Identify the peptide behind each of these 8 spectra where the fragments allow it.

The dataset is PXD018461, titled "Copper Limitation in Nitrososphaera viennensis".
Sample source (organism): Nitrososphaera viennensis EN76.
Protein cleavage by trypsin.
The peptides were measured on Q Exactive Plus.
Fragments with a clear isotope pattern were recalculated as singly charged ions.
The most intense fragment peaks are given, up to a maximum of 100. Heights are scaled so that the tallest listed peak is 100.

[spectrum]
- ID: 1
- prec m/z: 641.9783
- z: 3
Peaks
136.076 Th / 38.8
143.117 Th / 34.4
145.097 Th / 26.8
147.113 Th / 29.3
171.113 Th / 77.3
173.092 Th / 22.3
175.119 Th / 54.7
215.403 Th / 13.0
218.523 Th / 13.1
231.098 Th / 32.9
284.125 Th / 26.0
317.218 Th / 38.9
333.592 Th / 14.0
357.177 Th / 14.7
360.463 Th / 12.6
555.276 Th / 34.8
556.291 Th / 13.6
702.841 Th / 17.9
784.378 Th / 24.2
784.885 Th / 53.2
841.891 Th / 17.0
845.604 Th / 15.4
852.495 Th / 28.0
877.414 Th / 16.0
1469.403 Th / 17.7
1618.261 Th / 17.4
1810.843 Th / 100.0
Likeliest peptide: LGADYVVNHREDGWHR
Assignment confidence: strong, 90%
PTMs: none
Calculated monoisotopic mass: 1922.9136 Da
Residues the ladder does not order: V6-D12, G13-H15
Fragment ions: 136.076 [imm. Y]; 143.117 [a2]; 171.113 [b2]; 175.119 [y1]; 357.177 [b4]; 555.276 [y4]; 702.841 [y11^2+]; 784.378 [y12^2+]; 841.891 [y13^2+]; 877.414 [y14^2+]; 1810.843 [y15]

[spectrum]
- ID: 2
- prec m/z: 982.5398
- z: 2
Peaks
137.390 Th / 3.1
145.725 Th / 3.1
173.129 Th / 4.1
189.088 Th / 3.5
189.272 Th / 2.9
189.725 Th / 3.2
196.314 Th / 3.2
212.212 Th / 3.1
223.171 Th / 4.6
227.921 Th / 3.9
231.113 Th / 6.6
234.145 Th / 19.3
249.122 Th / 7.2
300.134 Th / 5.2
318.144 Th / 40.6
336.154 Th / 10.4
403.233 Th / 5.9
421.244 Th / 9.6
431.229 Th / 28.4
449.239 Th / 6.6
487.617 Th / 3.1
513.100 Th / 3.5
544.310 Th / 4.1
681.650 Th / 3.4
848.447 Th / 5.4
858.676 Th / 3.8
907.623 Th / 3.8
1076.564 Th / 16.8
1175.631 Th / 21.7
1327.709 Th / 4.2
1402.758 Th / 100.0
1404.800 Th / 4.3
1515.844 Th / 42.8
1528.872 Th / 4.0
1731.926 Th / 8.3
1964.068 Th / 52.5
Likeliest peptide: FTSIIGGLVDIIERTDSK
Assignment confidence: strong, 90%
PTMs: none
Calculated monoisotopic mass: 1963.0626 Da
Residues the ladder does not order: F1-T2, G6-L8, D10-I11, I12-D16, S17-K18
Fragment ions: 189.088 [int(TS)]; 231.113 [b2-18]; 234.145 [y2]; 249.122 [b2]; 318.144 [b3-18]; 336.154 [b3]; 421.244 [a4]; 431.229 [b4-18]; 449.239 [b4]; 544.310 [b5-18]; 848.447 [y7]; 1076.564 [y9]; 1175.631 [y10]; 1327.709 [y12-18]; 1402.758 [y13]; 1515.844 [y14]; 1964.068 [p]

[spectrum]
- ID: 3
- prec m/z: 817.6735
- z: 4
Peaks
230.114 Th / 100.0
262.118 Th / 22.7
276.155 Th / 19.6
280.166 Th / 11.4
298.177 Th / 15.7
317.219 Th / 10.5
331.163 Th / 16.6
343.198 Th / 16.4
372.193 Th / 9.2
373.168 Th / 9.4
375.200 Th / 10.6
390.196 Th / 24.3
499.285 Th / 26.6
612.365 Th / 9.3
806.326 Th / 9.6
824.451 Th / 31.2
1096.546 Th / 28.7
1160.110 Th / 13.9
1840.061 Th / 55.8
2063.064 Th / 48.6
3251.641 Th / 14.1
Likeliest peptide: LTTQLFNMKEGDEISWVRPTGIFTINEK
Assignment confidence: weak, 60%
Not ruled out: none of these (weak, 40%)
Fragment ions: 276.155 [y2]; 298.177 [b3-18]; 331.163 [int(TTQ)]; 343.198 [int(TQL)]; 372.193 [y3-18]; 373.168 [y3-17]; 375.200 [int(LFN)]; 390.196 [y3]; 824.451 [y14^2+]; 1160.110 [y20^2+]

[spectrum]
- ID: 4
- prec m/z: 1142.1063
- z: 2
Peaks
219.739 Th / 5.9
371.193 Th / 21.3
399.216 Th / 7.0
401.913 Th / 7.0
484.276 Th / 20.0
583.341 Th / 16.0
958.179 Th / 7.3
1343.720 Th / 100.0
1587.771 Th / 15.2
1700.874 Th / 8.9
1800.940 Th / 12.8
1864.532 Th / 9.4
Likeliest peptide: ALADIVIEDPGLLMIDGQMLR
Assignment confidence: strong, 90%
PTMs: none
Calculated monoisotopic mass: 2282.2014 Da
Residues the ladder does not order: A1-D4, E8-D9, P10-R21
Fragment ions: 371.193 [b4]; 484.276 [b5]; 583.341 [b6]; 1343.720 [y12]; 1587.771 [y14]; 1700.874 [y15]

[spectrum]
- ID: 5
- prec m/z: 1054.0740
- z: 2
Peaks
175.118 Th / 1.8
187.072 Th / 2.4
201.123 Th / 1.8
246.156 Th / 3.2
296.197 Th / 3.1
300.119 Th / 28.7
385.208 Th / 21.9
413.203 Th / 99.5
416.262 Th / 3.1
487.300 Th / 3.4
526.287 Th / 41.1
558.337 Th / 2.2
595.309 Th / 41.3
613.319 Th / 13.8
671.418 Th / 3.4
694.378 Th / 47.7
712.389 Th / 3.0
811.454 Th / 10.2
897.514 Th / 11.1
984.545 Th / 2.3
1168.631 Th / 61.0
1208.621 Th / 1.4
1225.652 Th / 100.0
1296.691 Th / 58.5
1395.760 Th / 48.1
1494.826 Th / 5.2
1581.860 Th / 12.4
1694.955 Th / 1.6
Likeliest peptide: [+42.0106]-AADIISVVAGPSSPELAAGIAR
Assignment confidence: very strong, 99%
PTMs: acetylation on the N-terminus
Calculated monoisotopic mass: 2106.1321 Da
Residues the ladder does not order: A1-D3, P11-S12, P14-E15, G19-I20
Fragment ions: 175.118 [y1]; 187.072 [int(AD)]; 201.123 [int(IS)]; 246.156 [y2]; 300.119 [b3]; 385.208 [a4]; 413.203 [b4]; 416.262 [y4]; 487.300 [y5]; 526.287 [b5]; 558.337 [y6]; 595.309 [b6-18]; 613.319 [b6]; 671.418 [y7]; 694.378 [b7-18]; 712.389 [b7]; 811.454 [b8]; 897.514 [y9]; 984.545 [y10]; 1168.631 [y12]; 1208.621 [y13-17]; 1225.652 [y13]; 1296.691 [y14]; 1395.760 [y15]; 1494.826 [y16]; 1581.860 [y17]; 1694.955 [y18]

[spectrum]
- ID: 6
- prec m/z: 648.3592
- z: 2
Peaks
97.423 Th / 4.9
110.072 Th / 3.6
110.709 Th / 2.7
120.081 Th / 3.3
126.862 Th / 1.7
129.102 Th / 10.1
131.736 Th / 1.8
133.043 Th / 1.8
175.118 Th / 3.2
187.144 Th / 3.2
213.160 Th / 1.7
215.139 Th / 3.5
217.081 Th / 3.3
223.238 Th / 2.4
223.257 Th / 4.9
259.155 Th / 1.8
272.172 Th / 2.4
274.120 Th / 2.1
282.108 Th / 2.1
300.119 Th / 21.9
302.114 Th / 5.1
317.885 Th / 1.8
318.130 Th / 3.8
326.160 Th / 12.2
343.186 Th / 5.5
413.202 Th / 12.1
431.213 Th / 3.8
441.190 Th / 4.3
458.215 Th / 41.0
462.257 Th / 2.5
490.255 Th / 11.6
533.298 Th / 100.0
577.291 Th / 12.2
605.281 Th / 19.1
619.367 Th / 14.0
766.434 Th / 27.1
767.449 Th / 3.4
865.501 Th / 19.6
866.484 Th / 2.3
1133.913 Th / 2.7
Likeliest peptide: DTTIVFPIHPR
Assignment confidence: very strong, 99%
PTMs: none
Calculated monoisotopic mass: 1294.7034 Da
Residues the ladder does not order: D1-T2, P7-H9
Fragment ions: 110.072 [imm. H]; 120.081 [imm. F]; 175.118 [y1]; 217.081 [b2]; 272.172 [y2]; 300.119 [b3-18]; 318.130 [b3]; 413.202 [b4-18]; 431.213 [b4]; 619.367 [y5]; 766.434 [y6]; 865.501 [y7]

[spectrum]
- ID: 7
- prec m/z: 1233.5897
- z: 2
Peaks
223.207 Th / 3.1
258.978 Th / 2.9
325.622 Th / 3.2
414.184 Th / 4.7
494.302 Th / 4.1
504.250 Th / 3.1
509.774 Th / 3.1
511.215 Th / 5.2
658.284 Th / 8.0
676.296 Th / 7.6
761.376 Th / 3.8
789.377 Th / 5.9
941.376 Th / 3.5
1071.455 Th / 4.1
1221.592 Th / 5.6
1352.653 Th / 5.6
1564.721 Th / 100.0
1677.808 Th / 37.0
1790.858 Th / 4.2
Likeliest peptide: EAGVDGFILPDMPVEEASDYLAK
Assignment confidence: strong, 90%
PTMs: none
Calculated monoisotopic mass: 2465.1672 Da
Residues the ladder does not order: E1-F7, P10-D11, P13-D19, Y20-K23
Fragment ions: 494.302 [y4]; 511.215 [b6-18]; 658.284 [b7-18]; 676.296 [b7]; 789.377 [b8]; 1221.592 [y11]; 1352.653 [y12]; 1564.721 [y14]; 1677.808 [y15]; 1790.858 [y16]

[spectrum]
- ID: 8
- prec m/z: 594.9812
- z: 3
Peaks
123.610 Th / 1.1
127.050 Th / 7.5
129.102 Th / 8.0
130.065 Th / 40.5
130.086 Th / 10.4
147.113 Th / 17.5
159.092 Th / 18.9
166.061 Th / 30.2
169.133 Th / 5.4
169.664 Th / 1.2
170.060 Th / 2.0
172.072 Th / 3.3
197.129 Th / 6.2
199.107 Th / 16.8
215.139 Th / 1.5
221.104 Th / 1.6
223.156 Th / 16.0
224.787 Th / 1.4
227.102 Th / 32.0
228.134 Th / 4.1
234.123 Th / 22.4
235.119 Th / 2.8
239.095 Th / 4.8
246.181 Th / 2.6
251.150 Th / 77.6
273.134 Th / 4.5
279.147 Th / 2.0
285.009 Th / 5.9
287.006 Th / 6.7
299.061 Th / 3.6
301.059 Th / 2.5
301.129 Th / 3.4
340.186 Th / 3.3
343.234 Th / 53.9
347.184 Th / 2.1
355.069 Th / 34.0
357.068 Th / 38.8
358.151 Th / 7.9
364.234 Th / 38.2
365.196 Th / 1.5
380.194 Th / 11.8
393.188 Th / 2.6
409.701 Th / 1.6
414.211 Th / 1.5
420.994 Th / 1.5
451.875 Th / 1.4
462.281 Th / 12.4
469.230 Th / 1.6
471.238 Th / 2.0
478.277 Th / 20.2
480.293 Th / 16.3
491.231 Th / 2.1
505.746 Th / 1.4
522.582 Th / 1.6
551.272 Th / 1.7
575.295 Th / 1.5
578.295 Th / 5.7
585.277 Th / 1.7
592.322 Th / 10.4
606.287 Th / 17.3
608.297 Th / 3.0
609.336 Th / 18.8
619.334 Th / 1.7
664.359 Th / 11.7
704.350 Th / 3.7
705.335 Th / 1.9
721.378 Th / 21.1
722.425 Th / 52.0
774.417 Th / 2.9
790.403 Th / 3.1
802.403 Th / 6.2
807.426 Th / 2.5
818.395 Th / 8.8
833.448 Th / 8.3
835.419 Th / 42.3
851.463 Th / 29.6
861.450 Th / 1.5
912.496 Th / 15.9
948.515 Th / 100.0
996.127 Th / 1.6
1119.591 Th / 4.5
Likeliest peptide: IHINWGNPEIEHPVK
Assignment confidence: very strong, 99%
PTMs: none
Calculated monoisotopic mass: 1781.9213 Da
Residues the ladder does not order: I1-H2
Fragment ions: 129.102 [y1-18]; 130.086 [y1-17]; 147.113 [y1]; 159.092 [imm. W]; 169.133 [int(PV-28)]; 172.072 [int(GN)]; 197.129 [int(PV)]; 199.107 [int(PE-28)]; 223.156 [a2]; 227.102 [int(PE)]; 228.134 [int(IN)]; 235.119 [int(HP)]; 246.181 [y2]; 251.150 [b2]; 273.134 [int(NW-28)]; 301.129 [int(NW)]; 340.186 [int(PEI)]; 343.234 [y3]; 358.151 [int(NWG)]; 364.234 [b3]; 365.196 [int(HIN)]; 380.194 [int(IEH)]; 409.701 [b7-17^2+]; 414.211 [int(INW)]; 462.281 [y4-18]; 469.230 [int(PEIE)]; 471.238 [int(INWG)]; 478.277 [b4]; 480.293 [y4]; 551.272 [int(HINW)]; 606.287 [int(PEIEH)]; 609.336 [y5]; 664.359 [b5]; 704.350 [b6-17]; 721.378 [b6]; 722.425 [y6]; 807.426 [a7]; 818.395 [b7-17]; 833.448 [y7-18]; 835.419 [b7]; 851.463 [y7]; 948.515 [y8]